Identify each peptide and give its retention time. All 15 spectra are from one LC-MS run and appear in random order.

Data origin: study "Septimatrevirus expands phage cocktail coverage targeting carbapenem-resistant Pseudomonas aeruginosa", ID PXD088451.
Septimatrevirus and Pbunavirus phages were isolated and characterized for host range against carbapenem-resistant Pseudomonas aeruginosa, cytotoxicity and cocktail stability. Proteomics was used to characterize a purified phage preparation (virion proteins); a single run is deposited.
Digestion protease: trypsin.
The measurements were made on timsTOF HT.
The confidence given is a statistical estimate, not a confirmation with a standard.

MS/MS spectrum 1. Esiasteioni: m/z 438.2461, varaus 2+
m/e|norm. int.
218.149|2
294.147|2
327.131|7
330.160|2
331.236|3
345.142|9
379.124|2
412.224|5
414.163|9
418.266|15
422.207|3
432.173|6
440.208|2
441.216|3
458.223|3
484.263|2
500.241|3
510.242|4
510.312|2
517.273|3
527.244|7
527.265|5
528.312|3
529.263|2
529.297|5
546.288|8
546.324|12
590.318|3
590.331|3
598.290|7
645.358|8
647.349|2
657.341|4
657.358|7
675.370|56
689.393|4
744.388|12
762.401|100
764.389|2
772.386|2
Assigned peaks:
y2	218.149
y3	331.236
y4	418.266
y5	546.324
y6	675.370
y7	762.401
b3	330.160
b4	458.223
y5-18	528.312
y5-17	529.297
y6-18	657.358
y7-18	744.388
b4-18	440.208
b5-18	527.244
internal-SEQ-18	327.131
internal-SEQ	345.142
internal-SEQS	432.173
Likeliest peptide: LSEQSLAK
Confidence: almost certain
Recorded at 31.2 min

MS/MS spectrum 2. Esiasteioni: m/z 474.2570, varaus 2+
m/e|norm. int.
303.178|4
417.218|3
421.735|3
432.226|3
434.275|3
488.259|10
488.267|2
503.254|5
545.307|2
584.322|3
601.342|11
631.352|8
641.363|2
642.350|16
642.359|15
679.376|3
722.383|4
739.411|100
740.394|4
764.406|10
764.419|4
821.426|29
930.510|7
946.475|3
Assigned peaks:
y2	303.178
y3	432.226
y4	545.307
y5	642.359
y6	739.411
y6-17	722.383
Likeliest peptide: AHPPLEQR
Confidence: almost certain
Recorded at 23.5 min

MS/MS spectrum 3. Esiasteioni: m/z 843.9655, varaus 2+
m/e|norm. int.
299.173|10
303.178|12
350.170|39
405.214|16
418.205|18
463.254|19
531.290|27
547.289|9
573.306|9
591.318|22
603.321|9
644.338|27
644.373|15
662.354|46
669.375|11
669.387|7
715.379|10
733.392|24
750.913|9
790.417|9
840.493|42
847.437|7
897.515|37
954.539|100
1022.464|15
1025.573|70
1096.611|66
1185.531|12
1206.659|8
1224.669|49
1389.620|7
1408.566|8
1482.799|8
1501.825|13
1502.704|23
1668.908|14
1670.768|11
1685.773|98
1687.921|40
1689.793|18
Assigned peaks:
y2	303.178
y3	418.205
y4	531.290
y5	644.373
y7	840.493
y8	897.515
y9	954.539
y10	1025.573
y11	1096.611
y12	1224.669
y13(2+)	669.375
y14(2+)	750.913
b3	350.170
b4	463.254
b5	591.318
b6	662.354
b7	733.392
b8	790.417
b9	847.437
y12-18	1206.659
y14-18	1482.799
b5-18	573.306
b6-18	644.338
b7-18	715.379
internal-YLQ	405.214
Likeliest peptide: SVYLQAAGGPVLLDQR
Confidence: almost certain
Recorded at 69.3 min

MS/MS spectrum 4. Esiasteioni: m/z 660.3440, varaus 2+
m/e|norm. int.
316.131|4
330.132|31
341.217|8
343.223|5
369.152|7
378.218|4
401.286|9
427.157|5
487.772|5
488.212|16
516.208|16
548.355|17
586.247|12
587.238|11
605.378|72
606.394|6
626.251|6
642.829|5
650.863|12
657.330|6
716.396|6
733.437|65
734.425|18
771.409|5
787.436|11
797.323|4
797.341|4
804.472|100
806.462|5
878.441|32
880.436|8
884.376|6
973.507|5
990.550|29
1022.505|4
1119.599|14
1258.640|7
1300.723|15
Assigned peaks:
y3	401.286
y4	548.355
y5	605.378
y6	733.437
y7	804.472
y8	990.550
y9	1119.599
b3	330.132
b4	516.208
b5	587.238
y6-17	716.396
y7-17	787.436
y8-17	973.507
a4	488.212
internal-EW	316.131
Likeliest peptide: AEEWAQGFLLR
Confidence: almost certain
Recorded at 77.1 min

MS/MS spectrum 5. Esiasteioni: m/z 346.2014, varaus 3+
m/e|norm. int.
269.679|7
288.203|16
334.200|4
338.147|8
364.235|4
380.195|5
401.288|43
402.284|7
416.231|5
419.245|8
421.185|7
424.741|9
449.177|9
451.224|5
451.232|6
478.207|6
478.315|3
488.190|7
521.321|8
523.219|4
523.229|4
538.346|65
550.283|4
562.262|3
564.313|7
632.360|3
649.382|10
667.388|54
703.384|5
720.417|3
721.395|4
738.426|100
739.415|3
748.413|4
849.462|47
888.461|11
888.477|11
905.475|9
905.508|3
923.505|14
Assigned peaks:
y2	288.203
y3	401.288
y4	538.346
y4(2+)	269.679
y5	667.388
y5(2+)	334.200
y6	738.426
y8	923.505
y4-17	521.321
y5-18	649.382
y6-18	720.417
y6-17	721.395
y7-17	849.462
y7-18(2+)	424.741
internal-AEH	338.147
internal-HLI	364.235
internal-EHL	380.195
internal-AEHL	451.232
Likeliest peptide: LGQAEHLIR
Confidence: almost certain
Recorded at 37.2 min

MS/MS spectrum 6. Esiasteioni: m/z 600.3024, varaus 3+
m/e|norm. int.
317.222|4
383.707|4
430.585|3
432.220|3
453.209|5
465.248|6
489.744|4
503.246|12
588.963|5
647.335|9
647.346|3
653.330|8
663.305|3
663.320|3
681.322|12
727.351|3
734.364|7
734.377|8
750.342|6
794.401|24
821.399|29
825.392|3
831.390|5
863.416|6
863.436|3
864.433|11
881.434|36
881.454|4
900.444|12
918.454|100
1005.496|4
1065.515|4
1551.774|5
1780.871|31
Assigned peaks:
y3	317.222
y6	647.335
y7	734.364
y8	821.399
y9	918.454
y10	1005.496
y10(2+)	503.246
b4	465.248
b6	681.322
b7	794.401
b8	881.434
b9(2+)	489.744
b10	1065.515
y9-18	900.444
y14-18(2+)	727.351
b6-18	663.305
b8-18	863.416
b8-18(2+)	432.220
internal-VHSE	453.209
Likeliest peptide: LDVHSELSPSSSQDGLK
Confidence: almost certain
Recorded at 48.9 min

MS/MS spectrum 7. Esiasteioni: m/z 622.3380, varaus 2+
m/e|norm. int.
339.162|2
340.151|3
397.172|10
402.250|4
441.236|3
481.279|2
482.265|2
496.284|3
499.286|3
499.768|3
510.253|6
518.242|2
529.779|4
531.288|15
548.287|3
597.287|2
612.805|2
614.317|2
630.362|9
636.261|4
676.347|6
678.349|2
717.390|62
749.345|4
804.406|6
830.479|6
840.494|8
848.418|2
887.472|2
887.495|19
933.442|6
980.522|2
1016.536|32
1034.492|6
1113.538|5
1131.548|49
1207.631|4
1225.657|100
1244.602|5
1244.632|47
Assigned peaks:
y3	402.250
y4	531.288
y5	630.362
y6	717.390
y7	830.479
y8	887.495
y9	1016.536
b6	614.317
y9-18(2+)	499.768
b3-18	339.162
b3-17	340.151
b4-17	397.172
b5-17	510.253
b6-17	597.287
Likeliest peptide: QVEGLSVEQVR
Confidence: almost certain
Likely also present: IPTEQQMLER [z=2] - b4 441.236, y4 548.287, y5 676.347, y6 804.406, y8 1034.492, y9 1131.548
Recorded at 48.7 min

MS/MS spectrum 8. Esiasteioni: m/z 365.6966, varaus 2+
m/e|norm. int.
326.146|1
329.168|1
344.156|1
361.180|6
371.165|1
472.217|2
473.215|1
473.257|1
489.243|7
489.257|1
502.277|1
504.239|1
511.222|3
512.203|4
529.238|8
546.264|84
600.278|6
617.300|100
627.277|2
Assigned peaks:
y3	361.180
y4	489.243
y5	546.264
y6	617.300
y3-17	344.156
y4-17	472.217
y5-17	529.238
y6-17	600.278
Likeliest peptide: LAGQGER
Confidence: almost certain
Recorded at 17.9 min

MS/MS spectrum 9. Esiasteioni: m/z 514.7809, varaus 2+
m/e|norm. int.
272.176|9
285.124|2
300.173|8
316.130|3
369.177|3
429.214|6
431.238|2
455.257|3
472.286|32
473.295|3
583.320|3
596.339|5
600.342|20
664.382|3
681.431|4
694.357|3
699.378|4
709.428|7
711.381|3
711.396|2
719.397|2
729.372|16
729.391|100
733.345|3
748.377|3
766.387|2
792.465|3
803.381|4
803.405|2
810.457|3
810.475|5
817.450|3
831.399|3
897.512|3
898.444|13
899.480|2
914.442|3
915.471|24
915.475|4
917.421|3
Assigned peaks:
y4	472.286
y5	600.342
y6	729.391
y7	915.471
b2	300.173
b3	429.214
y4-17	455.257
y5-17	583.320
y6-18	711.381
y7-17	898.444
a2	272.176
internal-WE	316.130
Likeliest peptide: IWEQPLSR
Confidence: almost certain
Recorded at 49.3 min

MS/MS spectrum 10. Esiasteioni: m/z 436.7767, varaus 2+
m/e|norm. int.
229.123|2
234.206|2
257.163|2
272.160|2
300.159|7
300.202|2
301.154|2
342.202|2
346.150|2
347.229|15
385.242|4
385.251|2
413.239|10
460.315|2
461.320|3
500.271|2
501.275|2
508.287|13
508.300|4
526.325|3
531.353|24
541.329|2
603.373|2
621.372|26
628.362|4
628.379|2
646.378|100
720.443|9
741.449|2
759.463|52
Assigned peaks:
y3	347.229
y4	460.315
y5	531.353
y6	646.378
y7	759.463
b3	342.202
b4	413.239
b5	526.325
y6-18	628.362
y7-18	741.449
Likeliest peptide: LLDALLSK
Confidence: almost certain
Recorded at 64.6 min

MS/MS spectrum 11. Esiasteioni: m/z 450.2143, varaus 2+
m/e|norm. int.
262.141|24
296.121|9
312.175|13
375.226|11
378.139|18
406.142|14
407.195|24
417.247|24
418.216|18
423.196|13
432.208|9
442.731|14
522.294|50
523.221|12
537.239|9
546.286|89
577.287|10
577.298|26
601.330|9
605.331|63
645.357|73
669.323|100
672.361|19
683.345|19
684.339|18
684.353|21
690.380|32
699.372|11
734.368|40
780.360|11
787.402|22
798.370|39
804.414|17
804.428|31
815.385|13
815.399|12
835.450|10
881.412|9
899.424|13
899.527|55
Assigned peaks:
y2	262.141
y3	375.226
y4	522.294
y5	669.323
y6	798.370
b3	378.139
y5-64	605.331
y6-18	780.360
precursor-64(2+)	418.216
precursor	899.424
internal-M[+15.9949]FLD	523.221
internal-EM[+15.9949]FL	537.239
Likeliest peptide: TEM[+15.9949]FLDK
Confidence: almost certain
Recorded at 37.5 min

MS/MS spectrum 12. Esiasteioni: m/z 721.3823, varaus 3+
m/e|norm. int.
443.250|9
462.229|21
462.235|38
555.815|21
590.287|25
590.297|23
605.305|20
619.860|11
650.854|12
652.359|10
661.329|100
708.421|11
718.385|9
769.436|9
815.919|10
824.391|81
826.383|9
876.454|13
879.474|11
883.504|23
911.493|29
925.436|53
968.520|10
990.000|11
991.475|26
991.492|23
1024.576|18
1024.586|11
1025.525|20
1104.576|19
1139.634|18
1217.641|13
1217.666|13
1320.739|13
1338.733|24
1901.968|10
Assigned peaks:
y4	462.229
y5	590.287
y6	661.329
y7	824.391
y8	925.436
y15(2+)	815.919
y18	1901.968
b8	911.493
b9	1024.586
b13	1338.733
b17(2+)	879.474
b13-18	1320.739
a8	883.504
Likeliest peptide: LFGLTHELLGGVTYAQGETR
Confidence: almost certain
Recorded at 81.1 min

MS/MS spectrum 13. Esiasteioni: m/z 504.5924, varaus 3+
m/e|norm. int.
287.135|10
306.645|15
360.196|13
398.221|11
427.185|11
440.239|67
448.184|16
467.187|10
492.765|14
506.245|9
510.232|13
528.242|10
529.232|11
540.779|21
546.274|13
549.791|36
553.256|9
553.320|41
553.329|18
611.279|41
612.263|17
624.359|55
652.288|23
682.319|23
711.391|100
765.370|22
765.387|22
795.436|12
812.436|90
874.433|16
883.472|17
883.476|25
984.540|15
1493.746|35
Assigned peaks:
y4	440.239
y5	553.320
y6	624.359
y7	711.391
y8	812.436
y9	883.476
y10(2+)	492.765
y11(2+)	549.791
b5	528.242
y11-18(2+)	540.779
b5-18	510.232
b6-18	611.279
b6-17	612.263
b7-18	682.319
internal-NTA	287.135
Likeliest peptide: QGDLNTATSALGHAR
Confidence: almost certain
Recorded at 43.1 min

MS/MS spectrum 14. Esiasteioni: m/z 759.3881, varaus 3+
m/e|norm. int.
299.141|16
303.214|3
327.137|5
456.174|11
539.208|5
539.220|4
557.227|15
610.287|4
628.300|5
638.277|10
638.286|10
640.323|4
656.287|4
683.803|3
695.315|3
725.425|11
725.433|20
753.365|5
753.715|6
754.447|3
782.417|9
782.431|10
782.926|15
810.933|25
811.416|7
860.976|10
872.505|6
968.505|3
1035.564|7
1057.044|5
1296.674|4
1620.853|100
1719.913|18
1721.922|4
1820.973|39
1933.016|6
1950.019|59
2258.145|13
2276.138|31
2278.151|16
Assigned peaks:
y2	303.214
y6	725.433
y7	872.505
y8	1035.564
y10	1296.674
y13(2+)	782.417
y14	1620.853
y14(2+)	810.933
y15	1719.913
y16	1820.973
y17	1950.019
y18(2+)	1057.044
b2	327.137
b3	456.174
b4	557.227
b5	656.287
y10-17(2+)	640.323
b4-18	539.208
b5-18	638.286
a2	299.141
a5	628.300
precursor-17(3+)	753.715
precursor	2276.138
Likeliest peptide: YYETVGPGLNFYFPPIDKR
Confidence: almost certain
Recorded at 85.3 min

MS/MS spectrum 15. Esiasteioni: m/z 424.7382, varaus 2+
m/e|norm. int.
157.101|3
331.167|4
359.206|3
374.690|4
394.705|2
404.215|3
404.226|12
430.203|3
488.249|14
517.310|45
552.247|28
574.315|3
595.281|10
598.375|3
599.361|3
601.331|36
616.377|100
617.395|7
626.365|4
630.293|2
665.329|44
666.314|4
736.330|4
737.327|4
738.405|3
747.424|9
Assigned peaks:
y3	404.226
y4	517.310
y5	616.377
y6	747.424
y5-18	598.375
y5-17	599.361
Likeliest peptide: TMVIQTR
Confidence: highly likely
Recorded at 36.0 min